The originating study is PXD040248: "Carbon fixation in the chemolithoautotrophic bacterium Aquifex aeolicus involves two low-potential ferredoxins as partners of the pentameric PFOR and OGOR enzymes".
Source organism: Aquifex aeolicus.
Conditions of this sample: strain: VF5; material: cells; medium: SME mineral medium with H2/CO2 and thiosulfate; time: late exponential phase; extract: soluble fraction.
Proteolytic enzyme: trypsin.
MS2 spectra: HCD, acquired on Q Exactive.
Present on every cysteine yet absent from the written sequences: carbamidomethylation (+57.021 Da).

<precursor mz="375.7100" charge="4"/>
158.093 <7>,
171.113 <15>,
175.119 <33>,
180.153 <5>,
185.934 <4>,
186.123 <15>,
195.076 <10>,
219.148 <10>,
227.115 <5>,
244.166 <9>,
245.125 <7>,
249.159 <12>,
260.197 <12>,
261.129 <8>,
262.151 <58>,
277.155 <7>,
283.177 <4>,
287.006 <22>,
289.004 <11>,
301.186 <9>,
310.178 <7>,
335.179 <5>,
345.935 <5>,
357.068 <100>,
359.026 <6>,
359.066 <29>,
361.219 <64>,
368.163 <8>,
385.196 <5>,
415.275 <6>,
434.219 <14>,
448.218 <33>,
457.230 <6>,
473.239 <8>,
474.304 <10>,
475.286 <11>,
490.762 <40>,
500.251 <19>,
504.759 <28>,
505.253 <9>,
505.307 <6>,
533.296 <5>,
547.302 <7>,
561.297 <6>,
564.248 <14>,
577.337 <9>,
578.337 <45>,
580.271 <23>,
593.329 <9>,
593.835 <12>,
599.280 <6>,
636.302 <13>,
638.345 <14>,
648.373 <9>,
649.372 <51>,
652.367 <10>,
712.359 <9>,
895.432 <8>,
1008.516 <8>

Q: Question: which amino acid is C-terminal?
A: R (arginine).

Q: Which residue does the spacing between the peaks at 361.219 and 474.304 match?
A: Between the peaks lies a gap of 113.085, matching leucine or isoleucine (L/I), for which the residue mass is 113.084.

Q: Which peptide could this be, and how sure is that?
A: EGKPTDREILVSR - secure, 99%

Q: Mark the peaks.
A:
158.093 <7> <y1-17>,
171.113 <15> <?>,
175.119 <33> <y1>,
180.153 <5> <?>,
185.934 <4> <?>,
186.123 <15> <?>,
195.076 <10> <?>,
219.148 <10> <?>,
227.115 <5> <?>,
244.166 <9> <?>,
245.125 <7> <y2-17>,
249.159 <12> <?>,
260.197 <12> <?>,
261.129 <8> <?>,
262.151 <58> <y2>,
277.155 <7> <?>,
283.177 <4> <internal GKP>,
287.006 <22> <?>,
289.004 <11> <?>,
301.186 <9> <?>,
310.178 <7> <?>,
335.179 <5> <?>,
345.935 <5> <?>,
357.068 <100> <?>,
359.026 <6> <?>,
359.066 <29> <?>,
361.219 <64> <y3>,
368.163 <8> <?>,
385.196 <5> <?>,
415.275 <6> <?>,
434.219 <14> <?>,
448.218 <33> <b8-18(2+)>,
457.230 <6> <?>,
473.239 <8> <?>,
474.304 <10> <y4>,
475.286 <11> <?>,
490.762 <40> <?>,
500.251 <19> <?>,
504.759 <28> <b9-18(2+)>,
505.253 <9> <b9-17(2+)>,
505.307 <6> <?>,
533.296 <5> <?>,
547.302 <7> <?>,
561.297 <6> <b10-18(2+)>,
564.248 <14> <?>,
577.337 <9> <?>,
578.337 <45> <?>,
580.271 <23> <?>,
593.329 <9> <y10(2+)>,
593.835 <12> <y10(2+) 13C>,
599.280 <6> <internal PTDRE>,
636.302 <13> <?>,
638.345 <14> <?>,
648.373 <9> <y11-18(2+)>,
649.372 <51> <?>,
652.367 <10> <?>,
712.359 <9> <internal PTDREI>,
895.432 <8> <b8-18>,
1008.516 <8> <b9-18>

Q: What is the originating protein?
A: Polyribonucleotide nucleotidyltransferase (pnp, O66593), residues 81 to 93.

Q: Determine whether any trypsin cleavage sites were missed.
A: 1, after R7.

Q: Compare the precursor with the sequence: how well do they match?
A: The theoretical value, m/z 375.7099, yields a relative error of +0.4 ppm.